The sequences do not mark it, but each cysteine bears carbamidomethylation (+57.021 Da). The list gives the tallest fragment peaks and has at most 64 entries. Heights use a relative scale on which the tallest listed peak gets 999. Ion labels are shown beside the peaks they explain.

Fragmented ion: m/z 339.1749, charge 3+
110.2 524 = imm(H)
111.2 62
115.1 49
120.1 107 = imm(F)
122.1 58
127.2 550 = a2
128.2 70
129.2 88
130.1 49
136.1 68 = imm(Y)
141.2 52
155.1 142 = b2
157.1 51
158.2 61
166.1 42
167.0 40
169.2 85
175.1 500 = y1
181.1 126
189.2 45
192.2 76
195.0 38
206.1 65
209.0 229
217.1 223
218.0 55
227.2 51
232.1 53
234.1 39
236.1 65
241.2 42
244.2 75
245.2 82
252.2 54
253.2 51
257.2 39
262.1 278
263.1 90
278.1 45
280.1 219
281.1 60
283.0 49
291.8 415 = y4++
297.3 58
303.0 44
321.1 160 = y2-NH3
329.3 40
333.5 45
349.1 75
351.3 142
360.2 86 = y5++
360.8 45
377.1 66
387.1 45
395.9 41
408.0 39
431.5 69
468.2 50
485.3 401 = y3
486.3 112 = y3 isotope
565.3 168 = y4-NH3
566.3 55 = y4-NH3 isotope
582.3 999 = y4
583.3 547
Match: GPAAHPFYR, firm
Elemental formula: C48H66N14O11; Mass error: -0.7 ppm; Bonds covered: 5 of 8; Observed mass: 1014.503 Da

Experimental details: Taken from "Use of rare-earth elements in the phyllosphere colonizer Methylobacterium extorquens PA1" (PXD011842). This sample is of Methylorubrum extorquens PA1 origin. Sample details: strain: PA1; material: bacterial cells; setting: in planta (Arabidopsis thaliana phyllosphere). Peptides were produced with trypsin as the protease. Fragmentation: HCD; instrument: Orbitrap Fusion. Low-resolution MS/MS; allow 0.5 m/z on fragment masses.